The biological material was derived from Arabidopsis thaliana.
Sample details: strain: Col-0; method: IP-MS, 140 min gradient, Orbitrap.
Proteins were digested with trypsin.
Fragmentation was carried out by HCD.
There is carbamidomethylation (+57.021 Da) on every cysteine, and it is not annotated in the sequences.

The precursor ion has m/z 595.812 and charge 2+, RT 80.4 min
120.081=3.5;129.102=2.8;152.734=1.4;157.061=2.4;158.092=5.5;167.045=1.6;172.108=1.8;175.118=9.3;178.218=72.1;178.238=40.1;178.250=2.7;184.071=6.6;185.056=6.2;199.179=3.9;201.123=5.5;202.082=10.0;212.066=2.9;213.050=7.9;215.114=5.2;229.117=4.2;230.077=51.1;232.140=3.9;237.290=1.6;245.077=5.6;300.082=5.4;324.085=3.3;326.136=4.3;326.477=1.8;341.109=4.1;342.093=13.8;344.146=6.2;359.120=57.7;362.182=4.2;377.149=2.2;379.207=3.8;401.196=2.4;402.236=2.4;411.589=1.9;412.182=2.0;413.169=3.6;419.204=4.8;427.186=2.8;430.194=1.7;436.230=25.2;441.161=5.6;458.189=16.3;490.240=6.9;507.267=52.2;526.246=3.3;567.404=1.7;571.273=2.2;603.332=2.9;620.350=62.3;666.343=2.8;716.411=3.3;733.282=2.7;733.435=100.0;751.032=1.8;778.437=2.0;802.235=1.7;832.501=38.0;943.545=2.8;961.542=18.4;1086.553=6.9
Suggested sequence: NDEVLIAGFGR (99%)
Mods: none; Bonds covered: 9 of 10; Measured neutral mass: 1189.609 Da; Specificity: one end was not made by the enzyme; Residues the ladder does not order: N1-D2
Ions assigned:
120.081=3.5 [immonium F];129.102=2.8 [?];152.734=1.4 [?];157.061=2.4 [?];158.092=5.5 [y1-17];167.045=1.6 [?];172.108=1.8 [?];175.118=9.3 [y1];178.218=72.1 [?];178.238=40.1 [?];178.250=2.7 [?];184.071=6.6 [?];185.056=6.2 [?];199.179=3.9 [?];201.123=5.5 [EV-28 internal];202.082=10.0 [a2];212.066=2.9 [b2-18];213.050=7.9 [b2-17];215.114=5.2 [y2-17];229.117=4.2 [EV internal];230.077=51.1 [b2];232.140=3.9 [y2];237.290=1.6 [?];245.077=5.6 [DE internal];300.082=5.4 [?];324.085=3.3 [?];326.136=4.3 [DEV-18 internal];326.477=1.8 [?];341.109=4.1 [b3-18];342.093=13.8 [b3-17];344.146=6.2 [DEV internal];359.120=57.7 [b3];362.182=4.2 [y3-17];377.149=2.2 [?];379.207=3.8 [y3];401.196=2.4 [?];402.236=2.4 [?];411.589=1.9 [?];412.182=2.0 [?];413.169=3.6 [?];419.204=4.8 [y4-17];427.186=2.8 [?];430.194=1.7 [a4];436.230=25.2 [y4];441.161=5.6 [b4-17];458.189=16.3 [b4];490.240=6.9 [y5-17];507.267=52.2 [y5];526.246=3.3 [?];567.404=1.7 [?];571.273=2.2 [b5];603.332=2.9 [?];620.350=62.3 [y6];666.343=2.8 [b6-18];716.411=3.3 [y7-17];733.282=2.7 [?];733.435=100.0 [y7];751.032=1.8 [?];778.437=2.0 [?];802.235=1.7 [?];832.501=38.0 [y8];943.545=2.8 [?];961.542=18.4 [y9];1086.553=6.9 [?]